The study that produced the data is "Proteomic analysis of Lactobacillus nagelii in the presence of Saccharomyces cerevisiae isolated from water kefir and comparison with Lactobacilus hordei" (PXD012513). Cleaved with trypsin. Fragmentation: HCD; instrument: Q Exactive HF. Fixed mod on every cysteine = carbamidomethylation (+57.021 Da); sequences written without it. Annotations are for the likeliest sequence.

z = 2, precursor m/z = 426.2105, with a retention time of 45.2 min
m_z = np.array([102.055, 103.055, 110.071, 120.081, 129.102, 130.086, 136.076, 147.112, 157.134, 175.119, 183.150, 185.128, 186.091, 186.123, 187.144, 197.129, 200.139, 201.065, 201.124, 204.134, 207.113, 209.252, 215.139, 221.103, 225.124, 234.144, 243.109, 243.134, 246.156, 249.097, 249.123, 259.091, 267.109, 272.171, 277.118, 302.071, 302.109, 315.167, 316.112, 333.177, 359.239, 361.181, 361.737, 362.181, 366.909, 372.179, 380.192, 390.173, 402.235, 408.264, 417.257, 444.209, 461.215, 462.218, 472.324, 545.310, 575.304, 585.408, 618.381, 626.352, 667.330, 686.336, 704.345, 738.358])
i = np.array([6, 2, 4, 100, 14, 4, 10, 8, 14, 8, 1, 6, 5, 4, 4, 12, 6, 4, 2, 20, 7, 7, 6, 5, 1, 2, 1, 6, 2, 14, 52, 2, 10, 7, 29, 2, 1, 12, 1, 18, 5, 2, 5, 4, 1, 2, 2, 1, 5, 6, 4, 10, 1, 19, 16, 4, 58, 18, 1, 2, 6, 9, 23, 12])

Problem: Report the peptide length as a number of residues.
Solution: Peptide length = 7 residues.

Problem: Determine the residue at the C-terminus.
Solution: Lysine (K)

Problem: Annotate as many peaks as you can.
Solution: y1 +K (147.112) | y2 +G (204.134) | y3 +E (333.177) | y4 +E (462.218) | y5 +I (575.304) | y6 +E (704.345) | b2 +FE (277.118) | y1-H2O (129.102) | y1-NH3 (130.086) | y2-H2O (186.123) | y3-H2O (315.167) | y4-H2O (444.209) | y6-H2O (686.336) | a2 (249.123) | internal EI-CO (215.139) | internal EI-H2O (225.124) | internal EI (243.134) | internal EE (259.091) | internal EEG (316.112) | internal EIE (372.179) | imm(E) (102.055) | imm(F) (120.081)

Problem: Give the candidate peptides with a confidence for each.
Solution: FEIEEGK
Reliability: near certain, 99%

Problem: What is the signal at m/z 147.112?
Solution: The peak at m/z 147.112 is y1: the last residue (K), charge 1+.

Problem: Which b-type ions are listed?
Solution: b2.

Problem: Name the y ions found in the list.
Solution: y1, y2, y3, y4, y5 and y6.